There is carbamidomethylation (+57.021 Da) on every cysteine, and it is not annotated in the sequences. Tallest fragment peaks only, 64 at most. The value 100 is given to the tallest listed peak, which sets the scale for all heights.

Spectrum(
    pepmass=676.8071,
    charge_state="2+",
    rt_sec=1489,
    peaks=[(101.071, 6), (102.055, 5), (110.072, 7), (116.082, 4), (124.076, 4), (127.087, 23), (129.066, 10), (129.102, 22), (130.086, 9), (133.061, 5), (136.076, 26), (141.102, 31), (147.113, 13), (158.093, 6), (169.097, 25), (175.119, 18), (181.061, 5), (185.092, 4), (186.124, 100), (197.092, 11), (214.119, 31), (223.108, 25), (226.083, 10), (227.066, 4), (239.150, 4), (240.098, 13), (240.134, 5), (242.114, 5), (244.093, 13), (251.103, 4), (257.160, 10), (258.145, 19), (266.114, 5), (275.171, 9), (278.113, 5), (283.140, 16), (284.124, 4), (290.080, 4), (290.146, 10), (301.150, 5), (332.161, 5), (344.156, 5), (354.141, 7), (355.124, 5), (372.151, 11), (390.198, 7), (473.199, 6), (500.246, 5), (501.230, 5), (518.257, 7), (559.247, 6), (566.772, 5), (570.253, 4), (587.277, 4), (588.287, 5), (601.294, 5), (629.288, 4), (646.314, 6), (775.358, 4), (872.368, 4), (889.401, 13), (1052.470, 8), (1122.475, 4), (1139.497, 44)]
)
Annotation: 147.11 is y1 +K, 275.17 is y2 +Q, 390.20 is y3 +D, 518.26 is y4 +Q, 646.31 is y5 +Q, 775.36 is y6 +E, 889.40 is y7 +N, 1052.47 is y8 +Y, 1139.50 is y9 +S, 570.25 is y9^2, 214.12 is b2 +NV, 301.15 is b3 +S, 129.10 is y1-18, 130.09 is y1-17, 257.16 is y2-18, 258.15 is y2-17, 500.25 is y4-18, 501.23 is y4-17, 629.29 is y5-17, 872.37 is y7-17, 1122.48 is y9-17, 197.09 is b2-17, 283.14 is b3-18, 284.12 is b3-17, 186.12 is a2, 223.11 is int SY-28, 226.08 is int NE-18, 244.09 is int NE, 251.10 is int SY, 278.11 is int YN, 354.14 is int NEQ-18, 372.15 is int NEQ, 101.07 is Imm-Q, 102.06 is Imm-E, 136.08 is Imm-Y
Top hit: NVSYNEQQDQK (0.99)
Modified residues: none | Elemental formula: C55H85N17O23 | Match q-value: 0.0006 | Protein: (S)-3-amino-2-methylpropionate transaminase (Bma-gta-1, A0A0K0JG80) | Location: 255-265 | Protein's organism: Brugia malayi | Order not fixed by the main ion series: N1-V2

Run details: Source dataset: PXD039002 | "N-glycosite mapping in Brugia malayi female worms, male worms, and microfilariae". The origin of the sample is Brugia malayi. Recorded for this sample: material: microfilariae; time: microfilariae; treatment: PNGase F deglycosylation in 18O water; extract: total tryptic peptides (no enrichment). enzyme=trypsin. Instrument: Q Exactive (fragmentation by HCD).